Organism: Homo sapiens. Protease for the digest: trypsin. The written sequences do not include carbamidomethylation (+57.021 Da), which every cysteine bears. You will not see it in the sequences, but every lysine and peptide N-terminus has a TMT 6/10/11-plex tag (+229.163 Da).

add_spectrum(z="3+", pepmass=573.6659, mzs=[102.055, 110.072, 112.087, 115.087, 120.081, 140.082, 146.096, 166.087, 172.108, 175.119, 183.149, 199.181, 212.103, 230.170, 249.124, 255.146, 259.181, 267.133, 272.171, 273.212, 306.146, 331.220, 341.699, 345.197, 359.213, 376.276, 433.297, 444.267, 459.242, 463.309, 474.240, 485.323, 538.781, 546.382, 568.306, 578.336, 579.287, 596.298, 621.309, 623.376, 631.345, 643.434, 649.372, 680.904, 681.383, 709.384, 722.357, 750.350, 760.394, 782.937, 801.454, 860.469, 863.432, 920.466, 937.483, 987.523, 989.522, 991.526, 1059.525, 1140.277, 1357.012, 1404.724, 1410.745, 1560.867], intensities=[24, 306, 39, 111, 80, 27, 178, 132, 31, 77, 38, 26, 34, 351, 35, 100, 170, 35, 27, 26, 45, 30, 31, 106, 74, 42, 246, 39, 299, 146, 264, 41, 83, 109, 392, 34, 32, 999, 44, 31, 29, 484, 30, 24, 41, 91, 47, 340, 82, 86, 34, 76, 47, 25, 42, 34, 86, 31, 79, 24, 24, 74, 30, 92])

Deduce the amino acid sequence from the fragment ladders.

The precursor appears at m/z 573.6659 with charge 3+; its neutral mass is 1717.976 Da.

Stepping through the y ions from the C-terminus, beginning from water plus a proton (19.018):
y1 376.276: +357.258 = K(+229.16)
y2 433.297: +57.021 = G
y3 546.382: +113.085 = L/I
y4 643.434: +97.052 = P
From the last y ion to the whole peptide (MH+): 1075.55 = a stretch that the mass alone does not identify

b ladder from the N-terminus, baseline proton = 1.007:
b1 359.213: +358.206 = E with the terminal +229.16
b2 474.240: +115.027 = D
b3 621.309: +147.069 = F
b4 750.350: +129.041 = E
b5 863.432: +113.082 = L/I

b 863.432 plus y 643.434 differs from the neutral mass plus two protons by 213.12 = a mass that would fit G + R, or N + V

What the steps support is EDFEL[213.12 Da]PLGK; they leave the rest open. Leu and Ile weigh the same, so both are written L.

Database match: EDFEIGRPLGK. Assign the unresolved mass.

- GR: calculated 213.123, observed 213.12
The whole peptide comes to 1717.977 Da, against 1717.976 measured.

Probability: 99%
Matched peaks: y1 376.276 | y2 433.297 | y3 546.382 | y4 643.434 | y7(2+) 485.323 | y9(2+) 623.376 | b1 359.213 | b2 474.240 | b3 621.309 | b4 750.350 | b5 863.432 | b7(2+) 538.781 | b7-17 1059.525 | a1 331.220 | a4 722.357 | immonium E 102.055 | immonium R-17 112.087 | immonium F 120.081 | whole tag 230.170